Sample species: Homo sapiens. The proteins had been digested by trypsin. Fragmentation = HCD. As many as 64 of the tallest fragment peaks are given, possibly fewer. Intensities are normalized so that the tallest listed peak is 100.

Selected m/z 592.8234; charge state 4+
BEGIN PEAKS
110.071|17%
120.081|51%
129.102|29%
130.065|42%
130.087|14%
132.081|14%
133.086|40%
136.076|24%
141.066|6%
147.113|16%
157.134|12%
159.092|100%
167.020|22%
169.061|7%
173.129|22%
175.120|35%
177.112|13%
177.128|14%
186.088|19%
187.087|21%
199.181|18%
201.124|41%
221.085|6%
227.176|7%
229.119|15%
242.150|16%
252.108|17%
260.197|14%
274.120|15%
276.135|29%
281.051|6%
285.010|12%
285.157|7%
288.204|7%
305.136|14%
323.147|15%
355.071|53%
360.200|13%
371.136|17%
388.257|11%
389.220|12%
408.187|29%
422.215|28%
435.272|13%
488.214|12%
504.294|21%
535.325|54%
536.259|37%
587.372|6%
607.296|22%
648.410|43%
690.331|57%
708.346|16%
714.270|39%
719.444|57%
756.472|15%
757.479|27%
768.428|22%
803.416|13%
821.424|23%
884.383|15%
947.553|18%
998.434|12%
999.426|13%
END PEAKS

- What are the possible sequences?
  HNAVNATLIDSWVDIAIFQLK, 99%

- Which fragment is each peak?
  110.071 (immonium H), 120.081 (immonium F), 129.102 (y1-H2O), 130.087 (y1-NH3), 147.113 (y1), 159.092 (immonium W), 186.088 (NA internal), 199.181 (LI-CO internal), 201.124 (ID-CO internal), 227.176 (LI internal), 229.119 (ID internal), 242.150 (QL internal), 252.108 (b2), 260.197 (y2), 274.120 (SW internal), 276.135 (FQ internal), 285.157 (NAV internal), 305.136 (b3-H2O), 323.147 (b3), 388.257 (y3), 389.220 (IFQ internal), 422.215 (b4), 488.214 (DSWV internal), 535.325 (y4), 536.259 (b5), 607.296 (b6), 648.410 (y5), 690.331 (b7-H2O), 708.346 (b7), 719.444 (y6), 803.416 (b8-H2O), 821.424 (b8), 947.553 (y8)

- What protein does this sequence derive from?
  Aminoacyl tRNA synthase complex-interacting multifunctional protein 2 (AIMP2, Q13155), residues 225 to 245.

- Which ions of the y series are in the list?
  y1, y2, y3, y4, y5, y6 and y8.